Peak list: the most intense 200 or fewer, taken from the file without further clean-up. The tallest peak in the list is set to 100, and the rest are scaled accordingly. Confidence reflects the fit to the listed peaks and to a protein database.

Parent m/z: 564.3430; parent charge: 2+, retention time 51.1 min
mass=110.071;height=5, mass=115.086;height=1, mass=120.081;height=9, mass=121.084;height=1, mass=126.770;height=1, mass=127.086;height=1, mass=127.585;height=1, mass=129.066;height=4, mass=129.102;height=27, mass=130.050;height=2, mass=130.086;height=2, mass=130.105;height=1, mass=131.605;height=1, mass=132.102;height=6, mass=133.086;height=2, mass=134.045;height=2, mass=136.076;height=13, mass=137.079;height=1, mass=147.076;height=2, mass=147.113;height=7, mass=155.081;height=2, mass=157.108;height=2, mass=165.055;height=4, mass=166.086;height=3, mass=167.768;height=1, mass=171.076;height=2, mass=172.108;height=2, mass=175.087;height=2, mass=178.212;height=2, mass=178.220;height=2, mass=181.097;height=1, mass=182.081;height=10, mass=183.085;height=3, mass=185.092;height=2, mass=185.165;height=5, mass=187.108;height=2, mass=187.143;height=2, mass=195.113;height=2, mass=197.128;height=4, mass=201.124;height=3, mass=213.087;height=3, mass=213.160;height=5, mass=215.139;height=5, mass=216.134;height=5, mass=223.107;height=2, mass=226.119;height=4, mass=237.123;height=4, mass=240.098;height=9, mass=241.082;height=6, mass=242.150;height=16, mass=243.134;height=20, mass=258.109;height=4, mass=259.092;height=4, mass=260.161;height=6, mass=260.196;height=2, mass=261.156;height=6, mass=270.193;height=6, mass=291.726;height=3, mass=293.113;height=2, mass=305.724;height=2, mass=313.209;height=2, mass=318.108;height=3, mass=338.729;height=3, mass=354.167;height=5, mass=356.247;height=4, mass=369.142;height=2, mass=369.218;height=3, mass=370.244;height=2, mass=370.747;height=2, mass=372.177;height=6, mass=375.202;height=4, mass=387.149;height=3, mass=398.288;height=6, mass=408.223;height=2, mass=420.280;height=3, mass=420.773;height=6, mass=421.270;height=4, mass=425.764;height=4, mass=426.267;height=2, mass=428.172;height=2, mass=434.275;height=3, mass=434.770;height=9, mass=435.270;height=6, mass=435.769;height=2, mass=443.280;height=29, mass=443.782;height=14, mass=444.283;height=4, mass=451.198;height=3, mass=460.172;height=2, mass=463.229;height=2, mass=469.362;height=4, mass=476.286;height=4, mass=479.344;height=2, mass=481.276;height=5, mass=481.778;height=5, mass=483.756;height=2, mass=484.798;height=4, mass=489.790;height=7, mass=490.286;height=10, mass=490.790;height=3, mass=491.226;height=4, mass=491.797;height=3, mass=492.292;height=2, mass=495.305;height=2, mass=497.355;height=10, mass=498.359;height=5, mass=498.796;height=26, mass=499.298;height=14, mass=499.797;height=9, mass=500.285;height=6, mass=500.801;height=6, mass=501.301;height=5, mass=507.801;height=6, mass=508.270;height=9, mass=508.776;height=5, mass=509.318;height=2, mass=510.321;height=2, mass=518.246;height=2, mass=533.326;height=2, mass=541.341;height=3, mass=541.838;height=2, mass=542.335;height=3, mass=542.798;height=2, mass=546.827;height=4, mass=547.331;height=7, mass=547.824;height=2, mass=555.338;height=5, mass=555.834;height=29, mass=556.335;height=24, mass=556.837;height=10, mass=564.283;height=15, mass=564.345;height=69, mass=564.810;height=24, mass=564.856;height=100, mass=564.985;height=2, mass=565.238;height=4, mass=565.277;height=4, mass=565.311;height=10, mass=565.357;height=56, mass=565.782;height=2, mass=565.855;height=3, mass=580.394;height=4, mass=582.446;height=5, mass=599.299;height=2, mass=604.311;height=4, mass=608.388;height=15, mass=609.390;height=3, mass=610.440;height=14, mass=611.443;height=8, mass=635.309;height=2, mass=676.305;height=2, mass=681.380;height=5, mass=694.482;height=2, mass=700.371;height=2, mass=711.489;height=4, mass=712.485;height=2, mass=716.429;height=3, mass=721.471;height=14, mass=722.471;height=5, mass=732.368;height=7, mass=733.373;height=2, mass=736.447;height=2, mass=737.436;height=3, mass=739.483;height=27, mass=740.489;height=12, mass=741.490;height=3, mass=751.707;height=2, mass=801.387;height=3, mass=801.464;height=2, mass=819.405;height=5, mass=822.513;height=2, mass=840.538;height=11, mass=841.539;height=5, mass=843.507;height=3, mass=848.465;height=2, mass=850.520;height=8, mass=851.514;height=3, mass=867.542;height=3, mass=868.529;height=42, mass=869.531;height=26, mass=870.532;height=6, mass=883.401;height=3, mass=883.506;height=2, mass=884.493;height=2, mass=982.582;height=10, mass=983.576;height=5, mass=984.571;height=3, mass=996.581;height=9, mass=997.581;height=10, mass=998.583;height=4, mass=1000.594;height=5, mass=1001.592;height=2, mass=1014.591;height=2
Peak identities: 132.102 (y1), 242.150 (y2-H2O), 243.134 (y2-NH3), 260.161 (y2), 270.193 (b2), 305.724 (b5²⁺), 369.142 (internal EEQ-H2O), 370.244 (b6²⁺), 372.177 (y3-NH3), 387.149 (internal EEQ), 398.288 (b3), 425.764 (b7-H2O²⁺), 426.267 (b7-H2O²⁺ 13C), 434.770 (b7²⁺), 435.270 (b7²⁺ 13C), 435.769 (b7²⁺ 13C2), 469.362 (a4), 479.344 (b4-H2O), 489.790 (b8-H2O²⁺), 490.286 (b8-NH3²⁺), 490.790 (b8-NH3²⁺ 13C), 497.355 (b4), 498.359 (b4 13C), 498.796 (b8²⁺), 499.298 (b8²⁺ 13C), 499.797 (b8²⁺ 13C2), 518.246 (y4), 555.338 (prec-H2O²⁺), 555.834 (prec-NH3²⁺), 556.335 (prec-NH3²⁺ 13C), 556.837 (prec-NH3²⁺ 13C2), 564.345 (prec²⁺), 582.446 (a5), 610.440 (b5), 611.443 (b5 13C), 711.489 (a6), 721.471 (b6-H2O), 722.471 (b6-H2O 13C), 739.483 (b6), 740.489 (b6 13C), 741.490 (b6 13C2), 850.520 (b7-H2O), 868.529 (b7), 869.531 (b7 13C), 870.532 (b7 13C2), 996.581 (b8), 997.581 (b8 13C), 998.583 (b8 13C2)
Call: RIKVLEEQI
Confidence: very high, 99%
Modified residues: none | Error: +0.4 ppm | Intensity explained: 41% | From protein: Sorting nexin-4 (SNX4, O95219) | Residues: 374-382 | Protein's organism: Homo sapiens | Order taken from the database: R1-I2

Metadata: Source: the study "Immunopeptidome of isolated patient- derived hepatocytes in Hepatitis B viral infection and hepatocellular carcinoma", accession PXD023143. Organism(s): Homo sapiens. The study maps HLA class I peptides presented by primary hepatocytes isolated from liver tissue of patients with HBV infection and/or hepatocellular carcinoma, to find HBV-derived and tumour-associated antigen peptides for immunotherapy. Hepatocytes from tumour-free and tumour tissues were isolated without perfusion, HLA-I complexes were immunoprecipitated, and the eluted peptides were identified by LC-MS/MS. No protease was used to prepare these peptides. These are HCD spectra acquired on Orbitrap Fusion Lumos.